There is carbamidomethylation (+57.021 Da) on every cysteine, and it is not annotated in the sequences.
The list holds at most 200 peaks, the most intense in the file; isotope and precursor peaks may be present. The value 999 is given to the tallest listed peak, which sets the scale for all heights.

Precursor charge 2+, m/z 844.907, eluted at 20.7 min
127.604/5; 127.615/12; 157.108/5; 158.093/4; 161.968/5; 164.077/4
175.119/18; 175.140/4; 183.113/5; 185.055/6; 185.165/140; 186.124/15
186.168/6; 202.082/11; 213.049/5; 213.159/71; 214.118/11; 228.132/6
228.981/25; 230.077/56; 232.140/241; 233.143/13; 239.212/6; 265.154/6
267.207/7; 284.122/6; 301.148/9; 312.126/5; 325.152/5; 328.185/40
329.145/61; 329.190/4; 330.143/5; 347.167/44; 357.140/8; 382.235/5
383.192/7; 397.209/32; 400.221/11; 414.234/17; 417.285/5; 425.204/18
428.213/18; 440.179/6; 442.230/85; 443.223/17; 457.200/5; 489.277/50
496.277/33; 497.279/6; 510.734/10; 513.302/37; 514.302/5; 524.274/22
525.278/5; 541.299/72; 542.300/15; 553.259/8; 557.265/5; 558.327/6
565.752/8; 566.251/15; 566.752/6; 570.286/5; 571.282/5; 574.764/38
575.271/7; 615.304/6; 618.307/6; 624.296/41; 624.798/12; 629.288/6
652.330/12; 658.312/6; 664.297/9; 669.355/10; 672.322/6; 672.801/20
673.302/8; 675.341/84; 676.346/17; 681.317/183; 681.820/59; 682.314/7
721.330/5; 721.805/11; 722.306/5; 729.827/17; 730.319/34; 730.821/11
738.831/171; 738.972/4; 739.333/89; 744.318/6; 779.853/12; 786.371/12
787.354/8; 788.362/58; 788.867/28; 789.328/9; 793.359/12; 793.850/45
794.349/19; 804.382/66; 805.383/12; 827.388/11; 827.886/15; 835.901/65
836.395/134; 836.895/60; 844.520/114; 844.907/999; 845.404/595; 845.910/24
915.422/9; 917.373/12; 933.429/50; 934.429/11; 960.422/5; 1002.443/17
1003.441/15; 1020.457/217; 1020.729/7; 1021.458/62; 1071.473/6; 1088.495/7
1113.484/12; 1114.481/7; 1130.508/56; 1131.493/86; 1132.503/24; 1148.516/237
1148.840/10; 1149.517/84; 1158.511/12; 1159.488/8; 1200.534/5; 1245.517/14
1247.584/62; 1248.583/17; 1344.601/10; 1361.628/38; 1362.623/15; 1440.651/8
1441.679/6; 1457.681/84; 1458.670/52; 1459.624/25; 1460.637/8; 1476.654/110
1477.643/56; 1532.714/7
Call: LVDNVQSEEGEKEGR (0.99)
Backbone bonds with an ion: 12 of 14
Observed mass: 1687.799 Da
Order not fixed by the main ion series: G10-E11, K12-E13
Ion assignments: y(1) 175.12 | y(2) 232.14 | y(4) 489.28 | y(6) 675.34 | y(7) 804.38 | y(8) 933.43 | y(9) 1020.46 | y(9)++ 510.73 | y(10) 1148.52 | y(10)++ 574.76 | y(11) 1247.58 | y(11)++ 624.30 | y(12) 1361.63 | y(12)++ 681.32 | y(13) 1476.65 | y(13)++ 738.83 | y(14)++ 788.36 | b(2) 213.16 | b(3) 328.19 | b(4) 442.23 | b(5) 541.30 | b(6) 669.36 | b(11) 1200.53 | b(13) 1457.68 | y(1)-H2O 157.11 | y(1)-NH3 158.09 | y(6)-NH3 658.31 | y(7)-H2O 786.37 | y(7)-NH3 787.35 | y(8)-H2O 915.42 | y(9)-H2O 1002.44 | y(10)-H2O 1130.51 | y(10)-NH3 1131.49 | y(10)-H2O++ 565.75 | y(10)-NH3++ 566.25 | y(12)-NH3 1344.60 | y(12)-NH3++ 672.80 | y(13)-NH3 1459.62 | y(13)-H2O++ 729.83 | y(13)-NH3++ 730.32 | y(14)-NH3++ 779.85 | b(4)-NH3 425.20 | b(5)-NH3 524.27 | b(6)-NH3 652.33 | b(13)-NH3 1440.65 | a(2) 185.17 | a(4) 414.23 | a(5) 513.30 | prec-H2O++ 835.90 | prec-NH3++ 836.40 | prec++ 844.91 | int NV-CO 186.12 | int DN-CO 202.08 | int NV 214.12 | int VQ 228.13 | int DN 230.08 | int VDN 329.15 | int VDNV 428.21 | int DNVQ 457.20 | a(2) M+1 186.17 | y(2) M+1 233.14 | b(3) M+1 329.19 | a(5) M+1 514.30 | b(5)-NH3 M+1 525.28 | b(5) M+1 542.30 | y(10)-NH3++ M+1 566.75 | y(10)++ M+1 575.27 | y(11)++ M+1 624.80 | y(12)-NH3++ M+1 673.30 | y(6) M+1 676.35 | y(12)++ M+1 681.82 | y(13)-NH3++ M+1 730.82 | y(13)++ M+1 739.33 | y(14)++ M+1 788.87 | y(7) M+1 805.38 | prec-NH3++ M+1 836.90 | prec++ M+1 845.40 | prec++ M+2 845.91 | y(8) M+1 934.43 | y(9)-H2O M+1 1003.44 | y(9) M+1 1021.46 | y(10)-NH3 M+1 1132.50 | y(10) M+1 1149.52 | y(11) M+1 1248.58 | y(12) M+1 1362.62 | y(13)-NH3 M+1 1460.64

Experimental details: Conditions of this sample: organism: Metallosphaera javensis and Candidatus Micrarchaeota ARM-1; material: whole cells; treatment: co-culture with symbiont ARM-1. Enzymatic digestion was performed using trypsin. The mass spectrometer used was Orbitrap Exploris 480, with HCD as the fragmentation method.